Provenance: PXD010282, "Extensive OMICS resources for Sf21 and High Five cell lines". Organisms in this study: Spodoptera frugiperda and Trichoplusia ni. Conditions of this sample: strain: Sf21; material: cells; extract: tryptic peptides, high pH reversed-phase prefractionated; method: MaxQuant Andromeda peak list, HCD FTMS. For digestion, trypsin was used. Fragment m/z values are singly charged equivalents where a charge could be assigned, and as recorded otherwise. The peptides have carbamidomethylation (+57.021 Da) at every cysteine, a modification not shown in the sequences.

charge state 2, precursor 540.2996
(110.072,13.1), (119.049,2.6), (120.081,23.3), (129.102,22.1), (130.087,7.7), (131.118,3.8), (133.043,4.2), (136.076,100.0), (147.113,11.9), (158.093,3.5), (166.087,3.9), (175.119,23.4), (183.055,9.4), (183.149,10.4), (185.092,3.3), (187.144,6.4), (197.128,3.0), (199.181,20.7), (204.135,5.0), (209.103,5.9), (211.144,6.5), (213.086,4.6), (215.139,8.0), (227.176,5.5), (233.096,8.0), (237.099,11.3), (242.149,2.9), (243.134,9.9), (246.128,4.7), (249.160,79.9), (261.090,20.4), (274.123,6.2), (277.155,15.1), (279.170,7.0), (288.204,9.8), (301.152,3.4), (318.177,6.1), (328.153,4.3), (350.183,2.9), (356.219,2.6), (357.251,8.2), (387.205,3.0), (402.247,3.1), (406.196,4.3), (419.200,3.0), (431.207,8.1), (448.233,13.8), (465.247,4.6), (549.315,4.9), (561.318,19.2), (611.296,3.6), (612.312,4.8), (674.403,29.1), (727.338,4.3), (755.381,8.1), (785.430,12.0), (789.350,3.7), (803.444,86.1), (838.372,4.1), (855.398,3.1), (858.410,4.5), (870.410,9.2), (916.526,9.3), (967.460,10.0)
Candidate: YIELLCIR (confidence 99%)
Mods: only the fixed ones
Precursor mass error: +0.1 ppm
Backbone bonds with an ion: 7 of 7
Observed mass: 1078.585 Da
Order not fixed by the main ion series: none
Peak identities: 133.043 immonium C(cam); 136.076 immonium Y; 158.093 y1-NH3; 175.119 y1; 199.181 int LL-CO; 215.139 int IE-CO; 227.176 int LL; 243.134 int IE; 246.128 int LC-CO; 249.160 a2; 274.123 int LC; 277.155 b2; 288.204 y2; 356.219 int IEL; 387.205 int LLC; 406.196 b3; 431.207 y3-NH3; 448.233 y3; 561.318 y4; 674.403 y5; 785.430 y6-H2O; 803.444 y6; 916.526 y7